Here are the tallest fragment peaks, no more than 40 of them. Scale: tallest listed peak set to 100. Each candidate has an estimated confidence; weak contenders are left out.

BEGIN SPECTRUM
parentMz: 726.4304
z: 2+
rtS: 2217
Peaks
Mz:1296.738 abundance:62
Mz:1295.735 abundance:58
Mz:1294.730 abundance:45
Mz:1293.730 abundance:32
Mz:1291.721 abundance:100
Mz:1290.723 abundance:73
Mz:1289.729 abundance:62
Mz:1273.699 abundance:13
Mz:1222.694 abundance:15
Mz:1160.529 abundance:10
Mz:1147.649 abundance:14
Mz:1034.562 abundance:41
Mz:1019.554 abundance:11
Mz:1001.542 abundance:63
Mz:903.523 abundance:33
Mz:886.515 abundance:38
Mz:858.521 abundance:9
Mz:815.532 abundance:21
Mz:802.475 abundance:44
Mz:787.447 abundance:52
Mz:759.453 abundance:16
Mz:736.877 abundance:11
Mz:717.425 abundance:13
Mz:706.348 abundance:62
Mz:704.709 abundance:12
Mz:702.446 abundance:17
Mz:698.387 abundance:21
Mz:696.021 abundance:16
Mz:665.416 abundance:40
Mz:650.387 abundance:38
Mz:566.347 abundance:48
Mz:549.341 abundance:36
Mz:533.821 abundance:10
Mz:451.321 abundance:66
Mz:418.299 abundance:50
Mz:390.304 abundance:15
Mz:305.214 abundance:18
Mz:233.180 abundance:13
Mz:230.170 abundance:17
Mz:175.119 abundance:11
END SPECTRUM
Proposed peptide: [+304.2071]-LMTHVDK[+304.2071]
Est. probability: 99%
Lower-ranked matches: none in contention
Modified residues: a TMTpro tag on the N-terminus and a TMTpro tag on K7
Chemical formula: C52[13C]14H112N12[15N]4O17S
Error: -0.0 ppm
Matched intensity: 47%
Bond coverage: 6 of 6
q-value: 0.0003
Protein: AP-3 complex subunit delta-1 (Ap3d1, O54774)
Protein positions: 380-386
Organism: Mus musculus
Neutral mass: 1450.846 Da
Ion assignments: 305.214 [intact tag] | 390.304 [a1] | 418.299 [b1] | 451.321 [y1] | 549.341 [b2] | 566.347 [y2] | 650.387 [b3] | 665.416 [y3] | 717.425 [p-H2O++] | 759.453 [a4] | 787.447 [b4] | 802.475 [y4] | 858.521 [a5] | 886.515 [b5] | 903.523 [y5] | 1001.542 [b6] | 1034.562 [y6]

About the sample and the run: Species of origin: Mus musculus. Recorded for this sample: extract: streptavidin-enriched biotinylated proteins; fraction: fraction 7. Protein digestion was performed with trypsin. The experiment used HCD for fragmentation.